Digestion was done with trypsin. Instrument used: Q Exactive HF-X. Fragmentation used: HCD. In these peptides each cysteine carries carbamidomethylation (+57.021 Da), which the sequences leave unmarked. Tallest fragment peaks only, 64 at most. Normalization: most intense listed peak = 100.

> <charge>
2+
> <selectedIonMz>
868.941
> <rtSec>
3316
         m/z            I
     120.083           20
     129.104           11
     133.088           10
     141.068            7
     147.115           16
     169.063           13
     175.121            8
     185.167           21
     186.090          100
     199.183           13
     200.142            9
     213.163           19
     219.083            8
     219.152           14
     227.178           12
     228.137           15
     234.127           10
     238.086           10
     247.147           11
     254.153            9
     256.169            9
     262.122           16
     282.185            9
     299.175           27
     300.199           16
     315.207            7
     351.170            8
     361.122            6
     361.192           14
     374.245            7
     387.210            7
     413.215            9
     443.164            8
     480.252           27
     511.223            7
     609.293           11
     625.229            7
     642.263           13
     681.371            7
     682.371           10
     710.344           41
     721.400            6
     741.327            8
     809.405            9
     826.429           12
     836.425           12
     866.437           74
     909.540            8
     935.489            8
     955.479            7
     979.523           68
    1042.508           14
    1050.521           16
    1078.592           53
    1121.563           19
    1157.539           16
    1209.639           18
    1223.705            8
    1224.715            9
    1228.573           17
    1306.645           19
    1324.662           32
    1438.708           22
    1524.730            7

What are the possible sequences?
VLSMGQADVDAFENLK 0.99

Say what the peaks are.
y1: 147.115
y3: 374.245
y6: 721.400
y7: 836.425
y8: 935.489
y9: 1050.521
y10: 1121.563
y12: 1306.645
y14: 1524.730
b2: 213.163
b3: 300.199
y1-H2O: 129.104
y13-H2O^2: 710.344
b3-H2O: 282.185
a2: 185.167
immonium F: 120.083

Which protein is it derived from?
PTS system mannose-specific EIIAB component (RAK27_14615, A0AAW9JTM5, Carnobacterium maltaromaticum), residues 282 to 297.

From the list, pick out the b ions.
b2 and b3.

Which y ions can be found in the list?
y1, y3, y6, y7, y8, y9, y10, y12 and y14.

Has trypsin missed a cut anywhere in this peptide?
No missed sites.